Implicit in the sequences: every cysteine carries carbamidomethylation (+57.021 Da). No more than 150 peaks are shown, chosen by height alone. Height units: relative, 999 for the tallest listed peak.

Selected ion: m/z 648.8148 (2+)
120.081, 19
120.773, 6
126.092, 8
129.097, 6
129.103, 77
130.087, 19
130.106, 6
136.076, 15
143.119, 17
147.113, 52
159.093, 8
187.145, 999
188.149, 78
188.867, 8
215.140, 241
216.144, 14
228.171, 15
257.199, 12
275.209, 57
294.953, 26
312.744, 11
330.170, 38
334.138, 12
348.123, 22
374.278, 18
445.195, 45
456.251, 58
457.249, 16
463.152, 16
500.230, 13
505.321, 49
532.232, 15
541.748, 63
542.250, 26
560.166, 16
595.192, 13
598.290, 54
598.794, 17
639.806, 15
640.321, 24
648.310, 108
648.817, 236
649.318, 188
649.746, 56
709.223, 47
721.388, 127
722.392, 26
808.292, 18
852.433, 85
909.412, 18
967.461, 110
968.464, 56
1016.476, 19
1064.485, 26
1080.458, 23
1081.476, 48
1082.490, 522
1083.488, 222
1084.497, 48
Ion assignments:
mz,ion
129.10,y1-H2O
130.09,y1-NH3
130.11,y1-H2O iso1
147.11,y1
187.15,a2
188.15,a2 iso1
215.14,b2
216.14,b2 iso1
228.17,int VK
257.20,y2-H2O
275.21,y2
330.17,b3
348.12,int MSE
374.28,y3
445.20,b4
463.15,int DMSE
505.32,y4
541.75,y9++
542.25,y9++ iso1
598.29,y10++
598.79,y10++ iso1
639.81,precursor-H2O++
648.82,precursor++
649.32,precursor++ iso1
721.39,y6
722.39,y6 iso1
852.43,y7
967.46,y8
968.46,y8 iso1
1064.49,y9-H2O
1082.49,y9
1083.49,y9 iso1
1084.50,y9 iso2
Top candidate: TLDDMSEMVKK
P(correct): 99%
PTMs: none
Molecular formula: C53H93N13O20S2
Calculated mass: 1295.6101 Da
Share of listed intensity explained: 85%
Bonds covered: 9 of 10
Protein's organism: Homo sapiens

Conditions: The sample originates from Homo sapiens. Digestion: trypsin. The fragmentation method was HCD.